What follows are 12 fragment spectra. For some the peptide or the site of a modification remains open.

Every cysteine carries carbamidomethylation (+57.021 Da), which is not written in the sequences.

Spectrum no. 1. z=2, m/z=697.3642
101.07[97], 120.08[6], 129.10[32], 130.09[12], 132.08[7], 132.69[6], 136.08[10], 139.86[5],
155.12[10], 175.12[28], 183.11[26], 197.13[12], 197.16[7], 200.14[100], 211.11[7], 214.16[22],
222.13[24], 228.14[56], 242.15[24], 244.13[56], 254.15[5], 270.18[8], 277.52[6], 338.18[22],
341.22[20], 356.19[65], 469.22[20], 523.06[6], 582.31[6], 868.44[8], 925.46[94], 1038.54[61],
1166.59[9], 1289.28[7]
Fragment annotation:
175.12: y1+ +R
338.18: y2+ +Y
469.22: y3+ +M
582.31: y4+ +I
868.44: y7+ +GTQ
925.46: y8+ +G
1038.54: y9+ +L
1166.59: y10+ +Q
228.14: b2+ +NL
356.19: b3+ +Q
211.11: b2-NH3+
200.14: a2+
214.16: int. LQ-CO
242.15: int. LQ
101.07: imm(Q)
136.08: imm(Y)
Proposed peptide: NLQLGGTQIMYR
Confidence: 0.99
Elemental formula: C60H100N18O18S; Calculated monoisotopic mass: 1392.7184 Da; Mass error: -3.2 ppm; Cleavages seen: 8 of 11; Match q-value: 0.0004; Peptide ends: one end was not made by the enzyme; Residues whose order the peaks leave open: N1-L2, G6-Q8

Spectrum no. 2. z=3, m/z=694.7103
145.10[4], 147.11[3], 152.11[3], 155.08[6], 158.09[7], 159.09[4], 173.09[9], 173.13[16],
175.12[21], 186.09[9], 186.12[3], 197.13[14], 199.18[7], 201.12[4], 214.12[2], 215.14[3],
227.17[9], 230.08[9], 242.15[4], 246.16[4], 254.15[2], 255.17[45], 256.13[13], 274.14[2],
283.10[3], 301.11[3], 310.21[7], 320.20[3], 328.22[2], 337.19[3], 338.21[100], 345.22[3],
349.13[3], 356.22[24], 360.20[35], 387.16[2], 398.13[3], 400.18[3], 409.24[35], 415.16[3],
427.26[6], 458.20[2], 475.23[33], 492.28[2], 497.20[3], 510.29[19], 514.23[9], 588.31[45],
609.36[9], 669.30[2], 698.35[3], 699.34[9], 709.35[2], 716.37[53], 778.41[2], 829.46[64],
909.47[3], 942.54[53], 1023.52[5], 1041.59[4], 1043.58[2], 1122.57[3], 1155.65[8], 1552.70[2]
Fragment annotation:
175.12: y1+ +R
246.16: y2+ +A
360.20: y3+ +N
475.23: y4+ +D
588.31: y5+ +I
716.37: y6+ +Q
829.46: y7+ +L
942.54: y8+ +L
1155.65: y10+ +NV
255.17: b2+ +[+27.9949]-IL
356.22: b3+ +T
427.26: b4+ +A
158.09: y1-NH3+
458.20: y4-NH3+
699.34: y6-NH3+
338.21: b3-H2O+
409.24: b4-H2O+
510.29: b5-H2O+
609.36: b6-H2O+
909.47: b9-H2O+
1023.52: b10-H2O+
227.17: a2+
328.22: a3+
145.10: int. TA-CO
155.08: int. TA-H2O
173.09: int. TA
173.13: int. TV-CO
186.09: int. NA
186.12: int. NV-CO
197.13: int. LT-H2O
201.12: int. TV
214.12: int. NV
215.14: int. LT
230.08: int. DN
242.15: int. LQ
256.13: int. TAT-H2O
274.14: int. TAT
301.11: int. DNA
400.18: int. VDNA
415.16: int. DNAN
Proposed peptide: [+27.9949]-ILTATVDNANVLLQIDNAR
Confidence: 0.85
Elemental formula: C89H152N26O31; Calculated monoisotopic mass: 2081.1117 Da; Mass error: -1.3 ppm; Cleavages seen: 12 of 18; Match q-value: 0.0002; Residues whose order the peaks leave open: I1-L2, T5-A9, N10-V11

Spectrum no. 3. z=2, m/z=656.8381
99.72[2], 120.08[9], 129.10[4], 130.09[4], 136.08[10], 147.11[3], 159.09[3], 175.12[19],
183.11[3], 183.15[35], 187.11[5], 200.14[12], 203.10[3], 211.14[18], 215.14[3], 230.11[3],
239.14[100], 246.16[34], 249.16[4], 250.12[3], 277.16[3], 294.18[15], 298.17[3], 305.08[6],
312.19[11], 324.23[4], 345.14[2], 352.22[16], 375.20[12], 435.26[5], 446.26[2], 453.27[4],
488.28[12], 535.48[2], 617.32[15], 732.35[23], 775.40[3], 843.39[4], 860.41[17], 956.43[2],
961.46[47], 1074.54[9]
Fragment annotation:
175.12: y1+ +R
246.16: y2+ +A
375.20: y3+ +E
488.28: y4+ +I
617.32: y5+ +E
732.35: y6+ +D
860.41: y7+ +Q
961.46: y8+ +T
1074.54: y9+ +L
239.14: b2+ +[+27.9949]-LP
352.22: b3+ +L
453.27: b4+ +T
843.39: y7-NH3+
435.26: b4-H2O+
211.14: a2+
324.23: a3+
215.14: int. LT
230.11: int. TQ
294.18: int. PLT-H2O
312.19: int. PLT
345.14: int. TQD
Proposed peptide: [+27.9949]-LPLTQDEIEAR
Confidence: 0.85
Elemental formula: C56H93N15O21; Calculated monoisotopic mass: 1311.6670 Da; Mass error: -4.1 ppm; Cleavages seen: 9 of 10; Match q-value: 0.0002; Residues whose order the peaks leave open: L1-P2

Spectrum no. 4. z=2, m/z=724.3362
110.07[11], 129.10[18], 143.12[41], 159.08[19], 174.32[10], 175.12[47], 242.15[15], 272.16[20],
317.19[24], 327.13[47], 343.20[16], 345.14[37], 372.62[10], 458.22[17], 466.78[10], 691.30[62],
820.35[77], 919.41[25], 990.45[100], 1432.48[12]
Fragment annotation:
175.12: y1+ +R
317.19: y3+ +AA
691.30: y7+
820.35: y8+ +E
919.41: y9+ +V
990.45: y10+ +A
345.14: b4+
458.22: b5+ +I
327.13: b4-H2O+
159.08: a2+
242.15: int. GIA
272.16: int. TGI
343.20: int. TGIA
Proposed peptide: ADTGIAVEGS[+27.9949]SDAAR
Confidence: 0.45
Not ruled out: ADTGIAVEGSS[+27.9949]DAAR (0.45)

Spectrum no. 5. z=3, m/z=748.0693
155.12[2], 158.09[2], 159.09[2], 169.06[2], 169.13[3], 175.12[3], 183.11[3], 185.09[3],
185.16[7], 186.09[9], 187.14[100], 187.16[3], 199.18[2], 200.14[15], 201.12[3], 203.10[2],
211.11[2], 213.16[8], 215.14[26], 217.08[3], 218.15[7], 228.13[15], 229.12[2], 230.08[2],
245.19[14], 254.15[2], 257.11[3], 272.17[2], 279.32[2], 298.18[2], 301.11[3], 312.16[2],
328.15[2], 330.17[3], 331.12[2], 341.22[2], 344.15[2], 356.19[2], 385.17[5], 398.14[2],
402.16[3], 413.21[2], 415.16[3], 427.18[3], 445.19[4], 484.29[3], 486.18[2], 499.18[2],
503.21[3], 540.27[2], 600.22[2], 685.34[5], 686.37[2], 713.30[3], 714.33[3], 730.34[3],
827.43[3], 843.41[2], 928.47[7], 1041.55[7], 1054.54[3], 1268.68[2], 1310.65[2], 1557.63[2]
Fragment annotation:
245.19: y2+ +IL
215.14: b2+ +TI
330.17: b3+ +D
445.19: b4+ +D
686.37: b6+ +LK
928.47: b8+ +NQ
1041.55: b9+ +I
1268.68: b11+ +LN
843.41: y8-H2O+
312.16: b3-H2O+
427.18: b4-H2O+
540.27: b5-H2O+
187.14: a2+
158.09: int. NA-CO
186.09: int. NA
200.14: int. LN-CO
201.12: int. ID-CO
203.10: int. TT
217.08: int. TD
228.13: int. LN
229.12: int. ID
230.08: int. DN
301.11: int. DNA
331.12: int. TDN
344.15: int. IDD
356.19: int. NQI
402.16: int. TDNA
415.16: int. DNAN
Proposed peptide: TIDDLKNQILNLTTDNANIL
Confidence: 0.90
Elemental formula: C96H164N26O35; Calculated monoisotopic mass: 2241.1852 Da; Mass error: +0.4 ppm; Cleavages seen: 8 of 19; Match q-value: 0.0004; Peptide ends: one end was not made by the enzyme; Residues whose order the peaks leave open: T1-I2, L5-K6, N7-Q8, L10-N11, L12-N18

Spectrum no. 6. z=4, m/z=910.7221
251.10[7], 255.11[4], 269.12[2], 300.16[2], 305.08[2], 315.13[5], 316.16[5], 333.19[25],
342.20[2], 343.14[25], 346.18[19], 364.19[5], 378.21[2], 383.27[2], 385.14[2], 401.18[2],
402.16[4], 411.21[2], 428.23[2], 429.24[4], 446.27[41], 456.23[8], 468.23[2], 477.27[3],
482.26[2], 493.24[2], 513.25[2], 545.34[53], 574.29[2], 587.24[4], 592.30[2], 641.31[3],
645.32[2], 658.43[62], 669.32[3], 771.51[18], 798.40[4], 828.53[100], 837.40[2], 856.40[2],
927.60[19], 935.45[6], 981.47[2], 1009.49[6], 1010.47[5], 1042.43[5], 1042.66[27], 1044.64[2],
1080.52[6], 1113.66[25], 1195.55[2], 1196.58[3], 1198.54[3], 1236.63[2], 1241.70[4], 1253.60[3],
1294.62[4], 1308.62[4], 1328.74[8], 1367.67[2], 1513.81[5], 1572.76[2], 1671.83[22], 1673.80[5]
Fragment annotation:
333.19: y3+ +SAR
446.27: y4+ +I
545.34: y5+ +V
658.43: y6+ +L
771.51: y7+ +I
828.53: y8+ +G
927.60: y9+ +V
1113.66: y11+ +AD
1241.70: y12+ +Q
1328.74: y13+ +S
251.10: b2+ +YS
364.19: b3+ +I
477.27: b4+ +L
592.30: b5+ +D
1572.76: b12+
1671.83: b13+ +V
429.24: y4-NH3+
346.18: b3-H2O+
574.29: b5-H2O+
645.32: b6-H2O+
300.16: int. LDA
315.13: int. QAD
342.20: int. ILD
343.14: int. PNM
383.27: int. VGIL
402.16: int. SQAD
513.25: int. PNMIG
Proposed peptide: YSILDAPGHK[+226.0776]TYVPNMIGGASQADVGILVISAR
Confidence: 0.85
Elemental formula: C162H259N43O48S2; Calculated monoisotopic mass: 3638.8589 Da; Mass error: +0.1 ppm; Cleavages seen: 16 of 32; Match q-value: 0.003; Residues whose order the peaks leave open: Y1-S2, A6-Y12, P14-A20, A23-D24, S31-R33

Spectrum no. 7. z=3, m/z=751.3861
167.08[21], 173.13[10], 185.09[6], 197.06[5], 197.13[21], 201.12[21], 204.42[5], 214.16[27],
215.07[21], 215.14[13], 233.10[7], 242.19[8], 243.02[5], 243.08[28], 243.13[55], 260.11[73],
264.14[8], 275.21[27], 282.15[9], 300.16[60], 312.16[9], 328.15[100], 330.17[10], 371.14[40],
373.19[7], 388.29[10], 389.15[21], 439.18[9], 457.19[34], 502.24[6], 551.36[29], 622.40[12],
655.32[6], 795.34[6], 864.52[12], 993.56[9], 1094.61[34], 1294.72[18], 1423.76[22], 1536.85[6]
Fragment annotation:
275.21: y2+ +KK
388.29: y3+ +L
551.36: y4+ +Y
622.40: y5+ +A
864.52: y7+ +EL
993.56: y8+ +E
1094.61: y9+ +T
1294.72: y11+ +SL
1423.76: y12+ +E
1536.85: y13+ +I
215.07: b2+ +[+27.9949]-AD
328.15: b3+ +L
457.19: b4+ +E
197.06: b2-H2O+
439.18: b4-H2O+
300.16: a3+
173.13: int. SL-CO
197.13: int. LT-H2O
201.12: int. SL
215.14: int. LT
242.19: int. LK
243.13: int. LE
260.11: int. MQ
312.16: int. IES-H2O
330.17: int. IES
371.14: int. EMQ-H2O
373.19: int. MQI
389.15: int. EMQ
502.24: int. LEMQ
Proposed peptide: [+27.9949]-ADLEMQIESLTEELAYLKK
Confidence: 0.85
Elemental formula: C99H162N22O35S; Calculated monoisotopic mass: 2251.1294 Da; Mass error: +3.2 ppm; Cleavages seen: 13 of 18; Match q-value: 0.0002; Residues whose order the peaks leave open: A1-D2, M5-Q6, S9-L10, E13-L14

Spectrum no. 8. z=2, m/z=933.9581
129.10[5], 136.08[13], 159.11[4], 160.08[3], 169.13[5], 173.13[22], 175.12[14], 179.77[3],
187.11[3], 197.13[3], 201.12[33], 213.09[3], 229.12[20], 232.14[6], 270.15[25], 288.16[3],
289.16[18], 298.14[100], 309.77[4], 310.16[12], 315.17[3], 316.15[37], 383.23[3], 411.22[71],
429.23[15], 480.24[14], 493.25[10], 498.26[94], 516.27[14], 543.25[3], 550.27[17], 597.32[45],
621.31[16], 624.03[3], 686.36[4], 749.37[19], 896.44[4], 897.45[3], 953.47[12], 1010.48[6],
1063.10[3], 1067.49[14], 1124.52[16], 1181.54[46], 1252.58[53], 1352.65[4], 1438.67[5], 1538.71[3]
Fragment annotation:
175.12: y1+ +R
232.14: y2+ +G
289.16: y3+ +G
493.25: y5+ +GF
550.27: y6+ +G
621.31: y7+ +A
749.37: y9+ +GA
896.44: y10+ +F
953.47: y11+ +G
1010.48: y12+ +G
1067.49: y13+ +G
1124.52: y14+ +G
1181.54: y15+ +G
1252.58: y16+ +A
1438.67: y18+ +SV
229.12: b2+ +[+27.9949]-SI
316.15: b3+ +S
429.23: b4+ +I
516.27: b5+ +S
686.36: b7+ +VA
298.14: b3-H2O+
411.22: b4-H2O+
498.26: b5-H2O+
597.32: b6-H2O+
201.12: a2+
288.16: a3+
159.11: int. SV-CO
187.11: int. SV
Proposed peptide: [+27.9949]-SISISVAGGGGGFGAAGGFGGR
Confidence: 0.85
Elemental formula: C80H123N25O27; Calculated monoisotopic mass: 1865.9020 Da; Mass error: -0.2 ppm; Cleavages seen: 18 of 21; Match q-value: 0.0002; Residues whose order the peaks leave open: S1-I2, G14-A15, G18-F19

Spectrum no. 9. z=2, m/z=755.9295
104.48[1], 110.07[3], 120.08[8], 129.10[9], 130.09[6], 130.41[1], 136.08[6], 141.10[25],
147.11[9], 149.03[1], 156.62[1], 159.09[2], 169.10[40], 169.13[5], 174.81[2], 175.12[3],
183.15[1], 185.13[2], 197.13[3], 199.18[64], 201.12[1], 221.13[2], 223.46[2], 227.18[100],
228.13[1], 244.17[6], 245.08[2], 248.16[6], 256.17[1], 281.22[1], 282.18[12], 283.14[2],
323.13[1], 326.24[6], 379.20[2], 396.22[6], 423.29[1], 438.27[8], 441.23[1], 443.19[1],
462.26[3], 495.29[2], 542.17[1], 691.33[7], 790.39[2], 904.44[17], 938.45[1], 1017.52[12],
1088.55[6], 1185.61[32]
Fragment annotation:
147.11: y1+ +K
248.16: y2+ +T
462.26: y4+ +S[+27.9949]V
691.33: y6+ +ND
790.39: y7+ +V
904.44: y8+ +N
1017.52: y9+ +I
1088.55: y10+ +A
1185.61: y11+ +P
227.18: b2+ +LL
326.24: b3+ +V
423.29: b4+ +P
129.10: y1-H2O+
130.09: y1-NH3+
199.18: a2+
141.10: int. PA-CO
169.10: int. PA
169.13: int. VP-CO
185.13: int. AI
197.13: int. VP
201.12: int. VT
228.13: int. IN
282.18: int. PAI
396.22: int. PAIN
443.19: int. NVND
495.29: int. PAINV
Proposed peptide: LLVPAINVNDS[+27.9949]VTK
Confidence: 0.85
Elemental formula: C67H115N17O22; Calculated monoisotopic mass: 1509.8403 Da; Mass error: +2.8 ppm; Cleavages seen: 10 of 13; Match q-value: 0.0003; Residues whose order the peaks leave open: N9-D10, S11-V12

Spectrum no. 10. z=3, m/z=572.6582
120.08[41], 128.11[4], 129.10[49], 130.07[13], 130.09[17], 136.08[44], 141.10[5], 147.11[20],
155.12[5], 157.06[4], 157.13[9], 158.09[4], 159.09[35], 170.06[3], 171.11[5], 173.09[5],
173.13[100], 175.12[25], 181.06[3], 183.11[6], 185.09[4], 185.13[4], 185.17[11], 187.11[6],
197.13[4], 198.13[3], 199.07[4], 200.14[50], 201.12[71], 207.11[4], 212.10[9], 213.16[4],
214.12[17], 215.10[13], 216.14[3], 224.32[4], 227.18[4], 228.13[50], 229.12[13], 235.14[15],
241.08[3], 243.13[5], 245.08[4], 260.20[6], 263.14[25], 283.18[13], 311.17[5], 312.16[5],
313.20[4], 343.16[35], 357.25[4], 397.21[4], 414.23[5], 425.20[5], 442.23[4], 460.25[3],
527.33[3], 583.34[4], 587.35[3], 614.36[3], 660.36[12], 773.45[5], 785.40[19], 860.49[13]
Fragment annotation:
175.12: y1+ +R
460.25: y4+ +S[+27.9949]VA
660.36: y6+ +SI
773.45: y7+ +I
860.49: y8+ +S
201.12: b2+ +SL
414.23: b4+ +VN
527.33: b5+ +L
158.09: y1-NH3+
183.11: b2-H2O+
397.21: b4-NH3+
173.13: a2+
228.13: int. LGG
Proposed peptide: SLVNLGGSKSISIS[+27.9949]VAR
Confidence: 0.80
Not ruled out: SLVNLGGSKSIS[+27.9949]ISVAR (0.05)

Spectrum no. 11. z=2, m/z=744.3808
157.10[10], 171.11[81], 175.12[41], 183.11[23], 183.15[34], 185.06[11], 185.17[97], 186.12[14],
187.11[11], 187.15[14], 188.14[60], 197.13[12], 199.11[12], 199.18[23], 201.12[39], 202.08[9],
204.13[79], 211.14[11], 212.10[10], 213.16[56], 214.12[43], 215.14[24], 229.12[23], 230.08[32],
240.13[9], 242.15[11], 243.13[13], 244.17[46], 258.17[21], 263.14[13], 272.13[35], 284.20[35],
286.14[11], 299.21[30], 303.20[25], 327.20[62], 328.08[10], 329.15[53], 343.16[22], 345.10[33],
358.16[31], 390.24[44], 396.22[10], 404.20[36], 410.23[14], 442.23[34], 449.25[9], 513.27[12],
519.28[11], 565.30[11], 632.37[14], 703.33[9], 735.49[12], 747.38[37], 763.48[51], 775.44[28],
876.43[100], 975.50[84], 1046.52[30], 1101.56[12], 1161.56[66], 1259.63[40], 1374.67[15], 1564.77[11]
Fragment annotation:
204.13: y2+ +GK
303.20: y3+ +V
390.24: y4+ +S
519.28: y5+ +E
632.37: y6+ +L
747.38: y7+ +D
876.43: y8+ +E
975.50: y9+ +V
1046.52: y10+ +A
1161.56: y11+ +D
1374.67: y13+ +GK[+27.9949]
171.11: b2+ +LG
327.20: b3+ +K[+27.9949]
442.23: b4+ +D
513.27: b5+ +A
186.12: y2-H2O+
187.11: y2-NH3+
299.21: a3+
286.14: int. DAV
329.15: int. GK[+27.9949]D
343.16: int. K[+27.9949]DA
Proposed peptide: LGK[+27.9949]DAVEDLESVGK
Confidence: 0.70
Not ruled out: [+27.9949]-LGKDAVEDLESVGK (0.15)

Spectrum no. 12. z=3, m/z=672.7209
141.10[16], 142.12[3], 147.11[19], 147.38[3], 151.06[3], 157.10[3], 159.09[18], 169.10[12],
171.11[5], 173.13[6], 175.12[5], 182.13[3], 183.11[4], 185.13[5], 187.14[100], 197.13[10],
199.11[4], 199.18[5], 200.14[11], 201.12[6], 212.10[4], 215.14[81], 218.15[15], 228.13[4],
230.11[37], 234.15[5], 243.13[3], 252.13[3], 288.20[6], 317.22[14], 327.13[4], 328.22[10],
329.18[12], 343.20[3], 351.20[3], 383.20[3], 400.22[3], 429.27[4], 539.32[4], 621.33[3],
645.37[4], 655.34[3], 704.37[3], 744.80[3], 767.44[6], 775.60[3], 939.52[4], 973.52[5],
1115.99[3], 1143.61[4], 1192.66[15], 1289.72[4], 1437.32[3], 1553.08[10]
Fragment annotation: -
Proposed peptide: no confident match

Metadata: The specimen is from Sordaria macrospora. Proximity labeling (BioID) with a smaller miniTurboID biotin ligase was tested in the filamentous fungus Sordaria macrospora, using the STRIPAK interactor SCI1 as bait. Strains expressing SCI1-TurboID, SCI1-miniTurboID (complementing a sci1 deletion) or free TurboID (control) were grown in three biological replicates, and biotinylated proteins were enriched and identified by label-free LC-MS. Peptides were generated by digestion with trypsin. Mass spectrometer: Q Exactive HF. Fragment peaks have been charge-reduced to 1+ wherever their charge could be determined.